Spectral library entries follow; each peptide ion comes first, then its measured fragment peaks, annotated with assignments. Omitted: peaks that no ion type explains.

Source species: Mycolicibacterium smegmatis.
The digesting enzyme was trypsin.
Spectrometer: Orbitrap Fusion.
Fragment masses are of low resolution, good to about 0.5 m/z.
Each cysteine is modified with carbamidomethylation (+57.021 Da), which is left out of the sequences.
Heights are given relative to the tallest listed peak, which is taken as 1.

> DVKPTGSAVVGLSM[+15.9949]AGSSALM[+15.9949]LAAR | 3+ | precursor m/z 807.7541
175.1, Intensität 0.584 y1
246.2, Intensität 0.829 y2
317.2, Intensität 0.460 y3
430.3, Intensität 0.517 y4
577.4, Intensität 0.421 y5
690.4, Intensität 0.438 y6
756.3, Intensität 0.590 b8
761.4, Intensität 0.425 y7
848.5, Intensität 0.403 y8
855.6, Intensität 0.623 b9
935.5, Intensität 0.485 y9
992.5, Intensität 0.968 y10
993.5, Intensität 1.000 b11-H2O
1011.6, Intensität 0.502 b11
1063.6, Intensität 0.676 y11
1064.7, Intensität 0.534 y11 isotope
Confidence in the match: firm, 99%

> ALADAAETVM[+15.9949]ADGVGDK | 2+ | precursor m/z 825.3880
157.1, Intensität 0.752 a2
185.2, Intensität 1.000 b2
256.1, Intensität 0.274 b3
319.1, Intensität 0.284 y3
640.4, Intensität 0.279 y13^2+
808.4, Intensität 0.522 y8
1008.6, Intensität 0.407 y10
1137.6, Intensität 0.336 y11
Confidence in the match: firm, 99%

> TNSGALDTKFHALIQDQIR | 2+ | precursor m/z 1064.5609
175.2, Intensität 1.000 y1
216.2, Intensität 0.395 b2
285.2, Intensität 0.274 b3-H2O
414.1, Intensität 0.293 b5-NH3
416.3, Intensität 0.702 y3
531.3, Intensität 0.224 y4
659.5, Intensität 0.528 y5
684.8, Intensität 0.228 y11^2+
772.5, Intensität 0.496 y6
849.6, Intensität 0.357 y14^2+
885.5, Intensität 0.885 y7
956.8, Intensität 0.976 y8
957.6, Intensität 0.399 y8 isotope
1055.8, Intensität 0.822 precursor-H2O^2+
1093.7, Intensität 0.692 y9
1094.7, Intensität 0.246 y9 isotope
1240.8, Intensität 0.806 y10
1241.7, Intensität 0.244 y10 isotope
1368.9, Intensität 0.233 y11
Confidence in the match: firm, 99%

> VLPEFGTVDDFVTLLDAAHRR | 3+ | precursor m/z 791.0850
175.1, Intensität 0.163 y1
185.2, Intensität 0.250 a2
213.2, Intensität 0.094 b2
305.9, Intensität 0.112 y5^2+
610.3, Intensität 0.222 y5
611.4, Intensität 0.062 y5 isotope
650.2, Intensität 0.418 y11^2+
707.5, Intensität 0.214 y12^2+
708.3, Intensität 0.172 y6-NH3
709.5, Intensität 0.050 y6-NH3 isotope
720.5, Intensität 0.067 y19^3+
764.8, Intensität 0.102 y13^2+
814.7, Intensität 0.205 y14^2+
865.2, Intensität 0.192 y15^2+
884.7, Intensität 0.101 y16-H2O^2+
893.9, Intensität 0.742 y16^2+
967.3, Intensität 1.000 y17^2+
1031.7, Intensität 0.288 y18^2+
1080.4, Intensität 0.428 y19^2+
Confidence in the match: firm, 99%